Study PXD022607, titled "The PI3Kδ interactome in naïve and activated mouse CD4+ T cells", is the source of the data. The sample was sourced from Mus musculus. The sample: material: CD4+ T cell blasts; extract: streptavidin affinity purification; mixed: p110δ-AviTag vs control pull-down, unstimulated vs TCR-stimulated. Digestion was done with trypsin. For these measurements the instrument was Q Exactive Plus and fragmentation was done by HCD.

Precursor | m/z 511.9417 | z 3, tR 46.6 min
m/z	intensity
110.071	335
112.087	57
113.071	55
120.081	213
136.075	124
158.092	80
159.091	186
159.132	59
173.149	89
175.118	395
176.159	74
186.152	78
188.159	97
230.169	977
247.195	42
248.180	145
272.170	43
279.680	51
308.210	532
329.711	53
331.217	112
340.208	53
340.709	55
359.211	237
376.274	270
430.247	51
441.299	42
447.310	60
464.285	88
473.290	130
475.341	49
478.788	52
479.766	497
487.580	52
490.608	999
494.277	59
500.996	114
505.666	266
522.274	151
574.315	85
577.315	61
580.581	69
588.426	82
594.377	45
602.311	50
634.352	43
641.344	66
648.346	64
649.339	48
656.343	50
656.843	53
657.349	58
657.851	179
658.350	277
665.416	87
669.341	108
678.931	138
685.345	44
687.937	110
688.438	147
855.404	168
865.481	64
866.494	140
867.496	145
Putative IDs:
* (tmt)-EYFADM(ox)K(tmt)R (almost certain, 98%)
Modifications: a TMT 6/10/11-plex tag on the N-terminus, oxidation on M6 and a TMT 6/10/11-plex tag on K7
Chemical formula: C63[13C]8H110N14[15N]2O19S
Theoretical neutral mass: 1532.8063 Da
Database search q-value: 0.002
Source protein: DNA topoisomerase 2-alpha (Top2a, Q01320)
Position in protein: 625-632
Organism: Mus musculus
Neutral mass: 1532.803 Da
Order not fixed by the main ion series: A4-D5, M6-K7
Fragment ions: 112.087 imm. R-NH3 | 120.081 imm. F | 136.075 imm. Y | 158.092 y1-NH3+ | 175.118 y1+ | 230.169 tag ion | 308.210 y3-CH4SO++ | 331.217 a1+ | 340.208 y3++ | 359.211 b1+ | 490.608 parent-CH4SO+++ | 494.277 a2+ | 522.274 b2+ | 641.344 a3+ | 669.341 b3+ | 855.404 b5+